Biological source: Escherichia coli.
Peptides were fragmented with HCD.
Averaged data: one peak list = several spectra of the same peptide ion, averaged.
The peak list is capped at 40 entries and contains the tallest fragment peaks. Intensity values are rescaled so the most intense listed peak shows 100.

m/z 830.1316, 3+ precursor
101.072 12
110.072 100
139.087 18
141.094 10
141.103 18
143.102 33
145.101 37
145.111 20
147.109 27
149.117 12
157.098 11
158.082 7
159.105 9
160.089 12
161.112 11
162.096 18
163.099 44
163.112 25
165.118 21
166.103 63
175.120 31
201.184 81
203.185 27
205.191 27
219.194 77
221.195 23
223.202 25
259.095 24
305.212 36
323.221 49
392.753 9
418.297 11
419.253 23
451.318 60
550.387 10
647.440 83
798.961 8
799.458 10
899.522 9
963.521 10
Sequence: [+304.2054]-NM[+15.9949]INVALNN[+0.9840]GTLQHPVK[+304.2054] [0.70]; or [+304.2054]-NM[+15.9949]INVALN[+0.9840]NGTLQHPVK[+304.2054] [0.20]
The fragments leave the site open.
Taxon: Escherichia coli
What each peak is for the first candidate:
- 110.072: H immonium
- 647.440: y3
- 451.318: y1
- 305.212: intact tag
- 419.253: b1
- 101.072: Q immonium
- 799.458: y12^2 M+1
- 963.521: b6
- 550.387: y2
- 899.522: b6-64
- 392.753: y4^2
- 798.961: y12^2